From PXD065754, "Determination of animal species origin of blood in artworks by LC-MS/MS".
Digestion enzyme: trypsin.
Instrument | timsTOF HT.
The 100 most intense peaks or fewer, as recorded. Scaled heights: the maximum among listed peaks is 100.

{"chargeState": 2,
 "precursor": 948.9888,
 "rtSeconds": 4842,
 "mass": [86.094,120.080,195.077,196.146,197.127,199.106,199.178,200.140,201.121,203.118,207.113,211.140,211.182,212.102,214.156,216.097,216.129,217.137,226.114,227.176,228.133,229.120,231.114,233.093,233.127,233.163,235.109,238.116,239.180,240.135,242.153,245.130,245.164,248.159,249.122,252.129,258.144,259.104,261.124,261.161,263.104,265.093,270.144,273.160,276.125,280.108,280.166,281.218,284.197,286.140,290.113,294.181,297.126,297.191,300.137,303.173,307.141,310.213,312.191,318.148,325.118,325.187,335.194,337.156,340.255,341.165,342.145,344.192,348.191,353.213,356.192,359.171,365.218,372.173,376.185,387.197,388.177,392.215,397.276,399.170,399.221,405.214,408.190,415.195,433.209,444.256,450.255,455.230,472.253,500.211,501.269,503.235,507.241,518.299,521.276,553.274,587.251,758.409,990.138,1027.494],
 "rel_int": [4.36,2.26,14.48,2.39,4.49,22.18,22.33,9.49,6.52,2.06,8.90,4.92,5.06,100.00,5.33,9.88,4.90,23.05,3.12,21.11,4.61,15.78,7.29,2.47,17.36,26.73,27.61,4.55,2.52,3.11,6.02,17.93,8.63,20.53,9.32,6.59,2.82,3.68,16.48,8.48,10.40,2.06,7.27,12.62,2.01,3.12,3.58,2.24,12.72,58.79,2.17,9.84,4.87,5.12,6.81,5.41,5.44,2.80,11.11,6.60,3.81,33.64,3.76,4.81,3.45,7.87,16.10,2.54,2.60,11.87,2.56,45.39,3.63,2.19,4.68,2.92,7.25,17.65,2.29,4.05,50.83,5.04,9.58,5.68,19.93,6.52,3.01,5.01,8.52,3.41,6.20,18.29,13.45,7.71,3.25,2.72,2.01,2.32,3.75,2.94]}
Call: LGLDFPNLPYFIDGSTK
ID confidence: very likely
Molecular formula: C90H133N19O26 | Monoisotopic mass: 1895.9669 Da | Explained intensity: 13% | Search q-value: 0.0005 | Source protein: glutathione transferase (A0A8B9DWX2) | Neutral mass: 1895.963 Da
Peaks accounted for: 399.221 (b4), 248.159 (y2), 392.215 (y4), 507.241 (y5), 284.197 (b3), 86.094 (imm(L/I)), 335.194 (y3), 1027.494 (y9), 120.080 (imm(F))